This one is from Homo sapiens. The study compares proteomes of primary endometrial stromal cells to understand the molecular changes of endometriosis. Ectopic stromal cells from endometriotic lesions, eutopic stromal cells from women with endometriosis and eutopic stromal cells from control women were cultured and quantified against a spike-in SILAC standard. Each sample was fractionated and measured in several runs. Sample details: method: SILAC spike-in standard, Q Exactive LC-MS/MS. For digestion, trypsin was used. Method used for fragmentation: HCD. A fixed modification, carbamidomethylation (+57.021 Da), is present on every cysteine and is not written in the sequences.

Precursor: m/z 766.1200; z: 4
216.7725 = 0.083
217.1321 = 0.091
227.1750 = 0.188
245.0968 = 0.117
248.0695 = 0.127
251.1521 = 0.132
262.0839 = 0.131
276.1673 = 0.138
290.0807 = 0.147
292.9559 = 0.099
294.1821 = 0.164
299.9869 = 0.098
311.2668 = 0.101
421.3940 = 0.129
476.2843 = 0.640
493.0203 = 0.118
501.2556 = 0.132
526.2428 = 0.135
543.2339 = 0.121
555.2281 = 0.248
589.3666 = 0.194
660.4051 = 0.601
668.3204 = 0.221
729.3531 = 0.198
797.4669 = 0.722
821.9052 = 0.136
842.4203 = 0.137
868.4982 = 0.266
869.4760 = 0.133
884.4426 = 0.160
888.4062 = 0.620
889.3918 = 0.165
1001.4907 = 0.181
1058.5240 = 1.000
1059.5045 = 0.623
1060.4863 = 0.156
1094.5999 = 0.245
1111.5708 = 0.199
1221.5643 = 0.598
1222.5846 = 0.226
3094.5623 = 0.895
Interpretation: SCLGHLGYLGYPTLCEQ(deam)DQAHAITVTR
How sure: moderate
Other contenders: SCLGHLGYLGYPTLCEQDQAHAITVTR at M+1 (very low); SCLGHLGYLGYPTLCEQDQ(deam)AHAITVTR (very low)
Source protein: Mitochondrial Rho GTPase 2 (RHOT2, Q8IXI1)
Measured neutral mass: 3060.451 Da
What each peak is, taking the likeliest candidate:
b2: 248.07
internal HL: 251.15
internal CE-CO: 262.08
y2: 276.17
internal CE: 290.08
y4: 476.28
b9++: 501.26
b5: 555.23
y5: 589.37
y6: 660.41
b6: 668.32
y7: 797.47
y14++: 821.91
y8: 868.50
b8: 888.41
b9: 1001.49
b10: 1058.52
y10: 1111.57
b11: 1221.56